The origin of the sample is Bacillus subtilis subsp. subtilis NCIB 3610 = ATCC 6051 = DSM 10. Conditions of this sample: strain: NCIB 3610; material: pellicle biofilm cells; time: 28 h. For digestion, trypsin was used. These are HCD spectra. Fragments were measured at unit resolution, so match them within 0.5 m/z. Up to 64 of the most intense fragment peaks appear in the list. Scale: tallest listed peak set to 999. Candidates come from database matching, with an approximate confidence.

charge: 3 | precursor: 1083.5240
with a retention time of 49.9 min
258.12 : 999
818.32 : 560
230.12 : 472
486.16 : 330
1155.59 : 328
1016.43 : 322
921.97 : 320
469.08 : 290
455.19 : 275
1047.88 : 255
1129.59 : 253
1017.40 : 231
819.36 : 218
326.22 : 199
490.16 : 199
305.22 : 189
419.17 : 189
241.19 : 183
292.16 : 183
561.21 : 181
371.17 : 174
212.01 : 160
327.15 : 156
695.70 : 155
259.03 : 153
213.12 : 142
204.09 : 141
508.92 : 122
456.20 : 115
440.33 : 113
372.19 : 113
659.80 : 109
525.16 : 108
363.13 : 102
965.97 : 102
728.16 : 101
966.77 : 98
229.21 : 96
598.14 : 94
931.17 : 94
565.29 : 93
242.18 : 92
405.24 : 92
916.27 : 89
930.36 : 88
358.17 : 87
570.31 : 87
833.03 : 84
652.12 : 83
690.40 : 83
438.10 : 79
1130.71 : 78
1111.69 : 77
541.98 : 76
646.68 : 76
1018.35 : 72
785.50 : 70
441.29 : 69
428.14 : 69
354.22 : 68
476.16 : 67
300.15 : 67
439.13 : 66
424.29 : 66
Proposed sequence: WALDPNNESQYAYQLYYIK[Butyryl]GAEAANTGK
Probability: 90%
Lower-ranked matches: none
PTMs: butyrylation on K19; Molecular formula: C148H214N36O47; Calculated mass: 3247.5462 Da; Error: +1.2 ppm; Bonds covered: 15 of 27; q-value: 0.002; Protein: Oligopeptide-binding protein OppA (oppA, P24141); Organism: Bacillus subtilis; Neutral mass: 3247.550 Da
Interpreted peaks: 204.09 [y2], 305.22 [y3], 419.17 [y4], 490.16 [y5], 561.21 [y6], 690.40 [y7], 818.32 [y9], 1016.43 [y10], 508.92 [y10++], 1129.59 [y11], 646.68 [y12++], 930.36 [y16++], 965.97 [y17++], 921.97 [y24+++], 258.12 [b2], 371.17 [b3], 486.16 [b4], 230.12 [a2], 565.29 [y11++ or b5-H2O], 819.36 [y9 M+1], 1017.40 [y10 M+1], 1130.71 [y11 M+1]